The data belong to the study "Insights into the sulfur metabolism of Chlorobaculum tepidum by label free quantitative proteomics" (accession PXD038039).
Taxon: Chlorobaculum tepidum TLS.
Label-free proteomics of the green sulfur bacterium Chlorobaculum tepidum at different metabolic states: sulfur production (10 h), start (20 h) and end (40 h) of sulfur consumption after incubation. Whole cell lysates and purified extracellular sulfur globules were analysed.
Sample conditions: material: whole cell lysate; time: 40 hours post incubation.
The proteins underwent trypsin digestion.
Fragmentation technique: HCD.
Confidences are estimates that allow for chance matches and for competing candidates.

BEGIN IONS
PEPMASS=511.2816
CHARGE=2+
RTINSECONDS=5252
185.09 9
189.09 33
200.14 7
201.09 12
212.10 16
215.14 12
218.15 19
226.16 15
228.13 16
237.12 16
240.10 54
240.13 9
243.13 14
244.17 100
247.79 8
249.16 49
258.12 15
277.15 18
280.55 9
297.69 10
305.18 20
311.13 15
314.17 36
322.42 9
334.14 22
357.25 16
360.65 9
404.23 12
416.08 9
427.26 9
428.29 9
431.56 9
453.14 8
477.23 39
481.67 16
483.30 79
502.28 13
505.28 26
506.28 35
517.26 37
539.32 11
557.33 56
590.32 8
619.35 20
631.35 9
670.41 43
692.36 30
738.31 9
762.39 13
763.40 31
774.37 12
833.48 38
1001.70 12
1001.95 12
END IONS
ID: STYIEALPK
Probability correct: 0.99
Mods: none; Formula: C47H76N10O15; Monoisotopic mass: 1020.5492 Da; Mass error: -0.5 ppm; Share of listed intensity explained: 38%; Bond coverage: 6 of 8; From protein: DNA polymerase I (polA, Q8KBW5); Residues: 657-665; Species: Chlorobaculum tepidum; Stretches of unproven order: S1-T2, P8-K9
Identified fragments:
  244.17 y2+
  357.25 y3+
  428.29 y4+
  557.33 y5+
  670.41 y6+
  833.48 y7+
  189.09 b2+
  226.16 y2-H2O+
  539.32 y5-H2O+
  334.14 b3-H2O+
  502.28 precursor-H2O++
  314.17 int(IEA)
  427.26 int(IEAL)
  477.23 int(YIEA)